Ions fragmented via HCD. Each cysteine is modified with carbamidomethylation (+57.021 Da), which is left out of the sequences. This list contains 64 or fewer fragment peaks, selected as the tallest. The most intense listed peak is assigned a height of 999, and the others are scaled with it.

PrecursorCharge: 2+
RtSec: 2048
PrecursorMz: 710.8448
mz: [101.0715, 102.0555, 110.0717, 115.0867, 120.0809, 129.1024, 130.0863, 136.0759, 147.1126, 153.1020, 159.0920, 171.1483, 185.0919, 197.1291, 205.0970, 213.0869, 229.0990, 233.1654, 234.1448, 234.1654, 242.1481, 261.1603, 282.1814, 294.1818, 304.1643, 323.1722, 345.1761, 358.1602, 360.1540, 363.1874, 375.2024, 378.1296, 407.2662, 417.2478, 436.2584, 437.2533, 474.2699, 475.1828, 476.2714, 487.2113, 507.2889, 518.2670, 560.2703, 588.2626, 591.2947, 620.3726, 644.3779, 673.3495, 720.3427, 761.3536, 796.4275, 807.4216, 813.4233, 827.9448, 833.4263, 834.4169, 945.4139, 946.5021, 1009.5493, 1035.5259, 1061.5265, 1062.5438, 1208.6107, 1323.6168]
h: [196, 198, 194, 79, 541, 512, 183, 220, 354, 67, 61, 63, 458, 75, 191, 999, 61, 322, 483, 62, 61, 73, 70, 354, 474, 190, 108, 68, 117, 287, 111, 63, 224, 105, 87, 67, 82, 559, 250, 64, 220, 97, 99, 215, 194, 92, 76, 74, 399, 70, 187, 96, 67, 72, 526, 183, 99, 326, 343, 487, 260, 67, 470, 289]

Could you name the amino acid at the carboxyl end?
Lysine, K.

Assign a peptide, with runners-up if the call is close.
PDFDLLEDIESK (confident)

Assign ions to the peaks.
y(1) +K 147.1126, y(2) +S 234.1448, y(3) +E 363.1874, y(4) +I 476.2714, y(5) +D 591.2947, y(6) +E 720.3427, y(7) +L 833.4263, y(8) +L 946.5021, y(9) +D 1061.5265, y(10) +F 1208.6107, y(11) +D 1323.6168, b(2) +PD 213.0869, b(3) +F 360.1540, b(4) +D 475.1828, b(5) +L 588.2626, b(8) +LED 945.4139, y(1)-18 129.1024, y(1)-17 130.0863, y(3)-18 345.1761, a(2) 185.0919, a(5) 560.2703, internal-LED 358.1602, internal-DFD 378.1296, E immonium 102.0555, F immonium 120.0809

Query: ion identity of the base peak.
m/z 213.0869 is due to b(2), that is, the first 2 residues (PD), charge 1+.

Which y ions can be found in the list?
y1, y2, y3, y4, y5, y6, y7, y8, y9, y10 and y11.

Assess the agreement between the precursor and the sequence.
Against the calculated m/z of 710.8457, the error is -1.3 ppm.

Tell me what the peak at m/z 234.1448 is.
Peak at m/z 234.1448, assigned y(2): the last 2 residues (SK), charge 1+.